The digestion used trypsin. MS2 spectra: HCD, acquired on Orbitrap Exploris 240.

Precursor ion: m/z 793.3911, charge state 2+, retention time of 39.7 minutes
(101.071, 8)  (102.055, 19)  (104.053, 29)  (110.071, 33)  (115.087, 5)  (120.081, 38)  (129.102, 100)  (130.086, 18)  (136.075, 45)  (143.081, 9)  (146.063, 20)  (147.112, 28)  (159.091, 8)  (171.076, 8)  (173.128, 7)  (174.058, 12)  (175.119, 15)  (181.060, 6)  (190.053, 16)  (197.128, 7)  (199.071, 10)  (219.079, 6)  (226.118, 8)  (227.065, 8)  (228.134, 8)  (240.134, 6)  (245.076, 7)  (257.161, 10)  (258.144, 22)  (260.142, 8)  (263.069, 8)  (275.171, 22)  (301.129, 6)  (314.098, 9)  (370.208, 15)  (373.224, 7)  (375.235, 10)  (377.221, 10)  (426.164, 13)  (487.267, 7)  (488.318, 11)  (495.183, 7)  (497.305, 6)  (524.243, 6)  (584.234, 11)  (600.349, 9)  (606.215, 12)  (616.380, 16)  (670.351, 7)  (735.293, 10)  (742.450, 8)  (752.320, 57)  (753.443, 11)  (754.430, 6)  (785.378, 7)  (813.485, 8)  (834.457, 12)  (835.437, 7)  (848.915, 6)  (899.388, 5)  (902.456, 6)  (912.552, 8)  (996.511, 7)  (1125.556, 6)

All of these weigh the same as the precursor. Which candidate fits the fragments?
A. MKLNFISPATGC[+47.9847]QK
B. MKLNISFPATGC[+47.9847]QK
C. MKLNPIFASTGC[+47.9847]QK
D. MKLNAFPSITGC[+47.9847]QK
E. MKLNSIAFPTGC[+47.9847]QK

B = MKLNISFPATGC[+47.9847]QK. Matched b and y ion counts: 9 for A, 11 for B, 7 for C, 7 for D and 8 for E.

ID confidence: good
What each peak is: 147.112 [y1], 275.171 [y2], 426.164 [y3], 584.234 [y5], 752.320 [y7], 899.388 [y8], 260.142 [b2], 373.224 [b3], 487.267 [b4], 600.349 [b5], 834.457 [b7], 129.102 [y1-H2O], 130.086 [y1-NH3], 257.161 [y2-H2O], 258.144 [y2-NH3], 735.293 [y7-NH3], 670.351 [b6-NH3], 606.215 [internal PATGC[+47.9847]Q], 101.071 [Imm-Q], 104.053 [Imm-M], 120.081 [Imm-F]